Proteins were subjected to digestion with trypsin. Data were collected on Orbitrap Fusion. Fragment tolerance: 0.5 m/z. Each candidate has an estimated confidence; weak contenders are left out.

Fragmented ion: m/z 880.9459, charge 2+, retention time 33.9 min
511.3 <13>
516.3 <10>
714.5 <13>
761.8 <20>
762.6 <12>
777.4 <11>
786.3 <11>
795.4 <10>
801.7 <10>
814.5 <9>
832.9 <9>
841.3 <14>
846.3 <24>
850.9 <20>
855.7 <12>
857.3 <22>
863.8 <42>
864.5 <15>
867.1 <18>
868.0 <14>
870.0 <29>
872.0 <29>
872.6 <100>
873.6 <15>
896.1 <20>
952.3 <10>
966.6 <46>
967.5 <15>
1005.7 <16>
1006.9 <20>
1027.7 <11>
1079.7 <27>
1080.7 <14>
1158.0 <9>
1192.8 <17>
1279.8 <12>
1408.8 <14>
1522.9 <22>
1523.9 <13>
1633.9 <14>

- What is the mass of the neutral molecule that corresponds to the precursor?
  Computed: 1759.877 Da. Method: (m/z − 1.00728) × 2.

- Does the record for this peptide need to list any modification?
  No, nothing to report.

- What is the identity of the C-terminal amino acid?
  The residue is arginine (R).

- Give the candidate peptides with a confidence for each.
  {"HTNESLISTFDEVLR": "near certain, 99%"}

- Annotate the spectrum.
  516.3 y4, 966.6 y8, 1079.7 y9, 1192.8 y10, 1279.8 y11, 1408.8 y12, 1522.9 y13, 795.4 b7, 777.4 b7-H2O, 864.5 b8-H2O, 872.0 parent-H2O^2, 967.5 y8 isotope, 1080.7 y9 isotope, 1523.9 y13 isotope

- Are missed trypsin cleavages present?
  There are none.